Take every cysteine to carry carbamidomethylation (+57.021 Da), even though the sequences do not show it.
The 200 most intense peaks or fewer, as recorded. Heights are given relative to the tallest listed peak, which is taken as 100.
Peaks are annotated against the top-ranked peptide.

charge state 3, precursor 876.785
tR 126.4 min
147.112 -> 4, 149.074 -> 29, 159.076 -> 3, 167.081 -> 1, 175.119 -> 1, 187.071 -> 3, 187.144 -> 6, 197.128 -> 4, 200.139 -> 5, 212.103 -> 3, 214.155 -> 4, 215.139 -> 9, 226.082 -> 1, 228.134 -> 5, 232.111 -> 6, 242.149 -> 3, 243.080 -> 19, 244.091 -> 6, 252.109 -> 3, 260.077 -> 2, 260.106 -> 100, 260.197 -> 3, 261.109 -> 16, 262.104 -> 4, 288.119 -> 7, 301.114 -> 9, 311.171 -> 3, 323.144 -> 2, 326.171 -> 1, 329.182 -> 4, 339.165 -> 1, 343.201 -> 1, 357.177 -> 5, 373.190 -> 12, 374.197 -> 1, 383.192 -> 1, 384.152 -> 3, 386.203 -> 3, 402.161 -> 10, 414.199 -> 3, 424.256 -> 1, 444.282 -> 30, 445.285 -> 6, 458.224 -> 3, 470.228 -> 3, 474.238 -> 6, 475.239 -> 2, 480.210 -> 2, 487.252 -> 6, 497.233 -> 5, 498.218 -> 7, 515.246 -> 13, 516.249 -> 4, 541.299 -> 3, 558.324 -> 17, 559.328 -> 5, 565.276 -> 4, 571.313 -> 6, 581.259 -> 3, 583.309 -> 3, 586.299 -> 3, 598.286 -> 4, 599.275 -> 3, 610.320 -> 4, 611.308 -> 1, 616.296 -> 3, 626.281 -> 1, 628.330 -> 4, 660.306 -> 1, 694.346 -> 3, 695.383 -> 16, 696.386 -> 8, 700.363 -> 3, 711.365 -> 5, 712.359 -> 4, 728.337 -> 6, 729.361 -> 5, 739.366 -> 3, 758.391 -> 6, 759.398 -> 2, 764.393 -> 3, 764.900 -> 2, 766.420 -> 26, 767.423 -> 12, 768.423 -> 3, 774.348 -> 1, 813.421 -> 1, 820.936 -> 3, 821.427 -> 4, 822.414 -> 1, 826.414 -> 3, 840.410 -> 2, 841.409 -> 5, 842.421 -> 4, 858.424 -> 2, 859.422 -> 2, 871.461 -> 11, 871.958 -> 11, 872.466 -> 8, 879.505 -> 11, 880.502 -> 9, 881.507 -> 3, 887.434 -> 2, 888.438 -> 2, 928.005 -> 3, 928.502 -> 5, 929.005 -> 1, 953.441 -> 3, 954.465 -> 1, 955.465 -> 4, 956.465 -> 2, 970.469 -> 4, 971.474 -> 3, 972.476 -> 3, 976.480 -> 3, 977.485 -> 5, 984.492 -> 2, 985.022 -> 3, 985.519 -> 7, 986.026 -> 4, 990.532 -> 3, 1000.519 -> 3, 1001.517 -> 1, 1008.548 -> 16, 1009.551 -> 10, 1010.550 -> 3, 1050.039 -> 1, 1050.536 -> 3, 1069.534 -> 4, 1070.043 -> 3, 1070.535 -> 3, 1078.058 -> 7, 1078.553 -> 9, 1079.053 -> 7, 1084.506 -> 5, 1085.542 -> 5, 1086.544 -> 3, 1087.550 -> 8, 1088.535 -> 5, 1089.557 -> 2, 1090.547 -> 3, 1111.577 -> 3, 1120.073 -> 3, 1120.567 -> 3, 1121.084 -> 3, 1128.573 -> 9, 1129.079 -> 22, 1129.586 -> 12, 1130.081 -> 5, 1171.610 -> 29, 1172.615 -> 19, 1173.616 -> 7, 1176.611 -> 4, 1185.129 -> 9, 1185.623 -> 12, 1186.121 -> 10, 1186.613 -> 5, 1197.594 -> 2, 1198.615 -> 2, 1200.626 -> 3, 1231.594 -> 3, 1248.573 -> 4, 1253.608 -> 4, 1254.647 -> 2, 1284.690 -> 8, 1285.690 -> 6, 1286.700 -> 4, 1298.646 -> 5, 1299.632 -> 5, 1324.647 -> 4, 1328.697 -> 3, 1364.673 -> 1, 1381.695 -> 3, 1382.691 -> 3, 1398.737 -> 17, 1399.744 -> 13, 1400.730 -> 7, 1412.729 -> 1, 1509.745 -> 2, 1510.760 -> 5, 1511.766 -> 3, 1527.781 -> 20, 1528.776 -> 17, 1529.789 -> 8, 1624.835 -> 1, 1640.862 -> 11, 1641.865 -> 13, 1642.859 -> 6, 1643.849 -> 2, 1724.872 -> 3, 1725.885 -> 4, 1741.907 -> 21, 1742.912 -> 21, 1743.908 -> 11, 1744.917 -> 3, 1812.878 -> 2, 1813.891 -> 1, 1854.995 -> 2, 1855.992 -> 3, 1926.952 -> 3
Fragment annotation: y1 +K 147.112, y2 +I 260.197, y4 +PS 444.282, y5 +N 558.324, y6 +H 695.383, y7 +A 766.420, y8 +I 879.505, y9 +E 1008.548, y10 +Y 1171.610, y11 +L 1284.690, y12 +N 1398.737, y13 +E 1527.781, y13++ 764.393, y14 +L 1640.862, y14++ 820.936, y15 +T 1741.907, y15++ 871.461, y16 +I 1854.995, y16++ 928.005, y17++ +N 985.022, y19++ +GE 1078.058, y20++ +T 1128.573, y21++ +I 1185.129, b2 +MQ 260.106, b3 +I 373.190, b4 +T 474.238, b6 +GE 660.306, b7 +N 774.348, b8 +I 887.434, y5-NH3 541.299, y9-H2O 990.532, y13-NH3 1510.760, y15-NH3 1724.872, y19-NH3++ 1069.534, y20-NH3++ 1120.073, y21-NH3++ 1176.611, b2-NH3 243.080, b9-H2O 970.469, a2 232.111, int TG 159.076, int GE 187.071, int IT-CO 187.144, int IT-H2O 197.128, int NI-CO 200.139, int NP 212.103, int QI-CO 214.155, int IT 215.139, int EN-H2O 226.082, int NI 228.134, int QI 242.149, int EN 244.091, int HN 252.109, int TGE 288.119, int GEN 301.114, int NIT-H2O 311.171, int AHN 323.144, int NIT 329.182, int ENI-H2O 339.165, int ENI 357.177, int TGEN 402.161, int GENI 414.199, int ENIT 458.224, b2 isotope 261.109, b3 isotope 374.197, y4 isotope 445.285, b4 isotope 475.239, y5 isotope 559.328, y6 isotope 696.386, y13++ isotope 764.900, y7 isotope 767.423, y7 2nd isotope 768.423, y15++ isotope 871.958, y15++ 2nd isotope 872.466, y8 isotope 880.502, y8 2nd isotope 881.507, b8 isotope 888.438, y16++ isotope 928.502, y16++ 2nd isotope 929.005, b9-H2O isotope 971.474, b9-H2O 2nd isotope 972.476, y17++ isotope 985.519, y17++ 2nd isotope 986.026, y9 isotope 1009.551, y9 2nd isotope 1010.550, y19-NH3++ isotope 1070.043, y19++ isotope 1078.553, y19++ 2nd isotope 1079.053, y20-NH3++ isotope 1120.567, y20++ isotope 1129.079, y20++ 2nd isotope 1129.586, y20++ 3rd isotope 1130.081, y10 isotope 1172.615, y10 2nd isotope 1173.616, y21++ isotope 1185.623, y21++ 2nd isotope 1186.121, y21++ 3rd isotope 1186.613, y11 isotope 1285.690, y11 2nd isotope 1286.700, y12 isotope 1399.744, y13-NH3 isotope 1511.766, y13 isotope 1528.776, y13 2nd isotope 1529.789, y14 isotope 1641.865, y14 2nd isotope 1642.859, y14 3rd isotope 1643.849, y15-NH3 isotope 1725.885, y15 isotope 1742.912, y15 2nd isotope 1743.908, y15 3rd isotope 1744.917, y16 isotope 1855.992
Match: MQITGENITLENLYEIAHNPSIK
Match confidence: 99%
Elemental formula: C115H186N30O38S; Theoretical neutral mass: 2627.3265 Da; Intensity explained: 74%; Bonds covered: 19 of 22; From protein: Histidine ammonia-lyase (B9G79_05545, A0A1Z3N6K1); Residues: 1-23
Likely also present: NANDGISVAQTTEGALSEINNNLQR/3 at m/z 877.10, with y1 175.119, y6 758.391, y8 1000.519, y9 1087.550, y10 1200.626, y12 1328.697

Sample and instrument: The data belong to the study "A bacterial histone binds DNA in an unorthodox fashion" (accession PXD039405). Sample details: organism: Bdellovibrio bacteriovorus; material: cells; extract: whole cell extract; method: Q Exactive, HCD, 120 min gradient. Cleaved with trypsin. For these spectra the fragmentation method was HCD.